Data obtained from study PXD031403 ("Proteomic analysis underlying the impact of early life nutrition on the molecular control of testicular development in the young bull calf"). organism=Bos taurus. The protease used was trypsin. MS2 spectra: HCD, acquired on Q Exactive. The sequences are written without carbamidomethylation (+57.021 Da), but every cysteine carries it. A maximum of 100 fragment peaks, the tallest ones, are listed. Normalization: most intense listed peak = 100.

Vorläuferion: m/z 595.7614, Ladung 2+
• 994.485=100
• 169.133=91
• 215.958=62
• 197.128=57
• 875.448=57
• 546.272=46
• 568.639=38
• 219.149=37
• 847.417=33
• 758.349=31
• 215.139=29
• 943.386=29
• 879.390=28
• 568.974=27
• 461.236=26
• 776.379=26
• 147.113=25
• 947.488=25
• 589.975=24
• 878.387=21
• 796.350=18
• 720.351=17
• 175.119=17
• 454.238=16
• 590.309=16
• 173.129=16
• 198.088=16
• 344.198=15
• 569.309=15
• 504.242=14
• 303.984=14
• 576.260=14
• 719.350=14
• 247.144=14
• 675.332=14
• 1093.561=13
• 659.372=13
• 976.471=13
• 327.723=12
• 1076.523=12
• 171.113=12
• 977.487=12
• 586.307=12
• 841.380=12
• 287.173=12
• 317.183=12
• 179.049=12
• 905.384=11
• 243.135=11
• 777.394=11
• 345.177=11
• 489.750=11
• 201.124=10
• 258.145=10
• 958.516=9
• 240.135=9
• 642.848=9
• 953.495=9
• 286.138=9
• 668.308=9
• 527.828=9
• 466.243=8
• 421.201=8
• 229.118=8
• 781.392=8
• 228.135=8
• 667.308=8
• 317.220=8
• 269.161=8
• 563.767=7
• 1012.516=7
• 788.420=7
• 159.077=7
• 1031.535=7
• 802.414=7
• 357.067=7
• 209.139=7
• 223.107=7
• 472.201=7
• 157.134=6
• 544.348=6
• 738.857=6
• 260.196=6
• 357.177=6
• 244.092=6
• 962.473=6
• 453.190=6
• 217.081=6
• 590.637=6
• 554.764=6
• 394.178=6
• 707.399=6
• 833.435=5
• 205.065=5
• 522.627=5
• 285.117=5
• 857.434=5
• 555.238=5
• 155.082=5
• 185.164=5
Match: DGLM(+15.99)YEQYR
Confidence: strong, 90%
PTMs: oxidation on M4; Chemical formula: C51H75N13O18S; Explained intensity: 7%; Observed mass: 1189.508 Da; Order not fixed by the main ion series: D1-L3, Y5-E6, Q7-Y8
Ion assignments:
mz,ion
175.119,y1
258.145,a3
286.138,b3
453.190,y6++
466.243,y3
563.767,precursor-CH4SO++
758.349,y5
841.380,y6-CH4SO
905.384,y6